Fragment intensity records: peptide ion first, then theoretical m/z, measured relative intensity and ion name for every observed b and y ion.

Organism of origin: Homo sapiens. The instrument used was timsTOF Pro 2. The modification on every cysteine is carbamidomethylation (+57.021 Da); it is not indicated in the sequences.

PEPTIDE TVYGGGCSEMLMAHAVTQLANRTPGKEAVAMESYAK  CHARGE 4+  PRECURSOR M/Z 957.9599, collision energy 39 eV
381.213(739) <y3>
421.208(884) <b4>
468.245(1000) <y4>
613.808(319) <y11++>
911.959(710) <y17++>
1083.055(855) <y20++>
1226.609(174) <y11>
1459.738(420) <y27++>
1524.259(159) <y28++>
1567.775(174) <y29++>

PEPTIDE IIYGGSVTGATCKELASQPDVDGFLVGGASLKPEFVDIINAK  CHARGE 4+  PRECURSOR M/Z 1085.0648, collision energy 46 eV
332.193(553) <y3>
390.239(106) <b3>
447.260(362) <b4>
504.282(670) <b5>
558.361(447) <y5>
573.314(426) <y10++>
591.314(234) <b6>
690.382(479) <b7>
719.356(106) <b14++>
775.898(330) <b15++>
791.430(458) <b8>
829.959(426) <y16++>
919.525(106) <y8>
936.035(234) <y18++>
1038.080(819) <y20++>
1095.594(394) <y21++>
1145.620(245) <y10>
1251.168(1000) <y24++>
1315.197(213) <y25++>
1358.713(351) <y26++>
1394.232(585) <y27++>
1601.890(255) <y15>

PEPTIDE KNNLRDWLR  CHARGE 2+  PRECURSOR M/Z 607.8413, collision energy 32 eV
357.188(439) <b3>
470.272(459) <b4>
474.282(918) <y3>
589.309(643) <y4>
626.373(541) <b5>
741.400(1000) <b6>
745.410(286) <y5>
927.480(112) <b7>
972.537(122) <y7>
1040.564(224) <b8>
1086.580(235) <y8>

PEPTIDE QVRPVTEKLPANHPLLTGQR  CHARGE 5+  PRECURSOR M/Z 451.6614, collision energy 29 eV
303.178(265) <y2>
360.199(222) <y3>
461.247(463) <y4>
461.267(1000) <y8++>
526.317(123) <b9++>
574.331(340) <y5>
580.357(68) <b5>
602.333(136) <y11++>
658.875(74) <y12++>
667.383(253) <b12++>
681.404(161) <b6>
687.415(111) <y6>
784.439(481) <b14++>
784.468(420) <y7>
810.447(253) <b7>
897.523(80) <b16++>
921.526(444) <y8>
938.542(309) <b8>
1035.569(265) <y9>

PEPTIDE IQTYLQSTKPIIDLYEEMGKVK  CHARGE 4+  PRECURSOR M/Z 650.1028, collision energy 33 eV
246.181(517) <y2>
281.673(629) <y5++>
343.198(112) <b3>
431.298(270) <y4>
492.247(787) <y8++>
506.261(348) <b4>
562.338(360) <y5>
619.345(663) <b5>
637.361(112) <b11++>
691.381(809) <y6>
820.423(427) <y7>
882.484(832) <y15++>
926.000(292) <y16++>
983.487(652) <y8>
990.030(708) <y17++>
1046.572(259) <y18++>
1096.571(416) <y9>
1211.598(281) <y10>
1324.682(483) <y11>
1437.766(1000) <y12>
1534.819(303) <y13>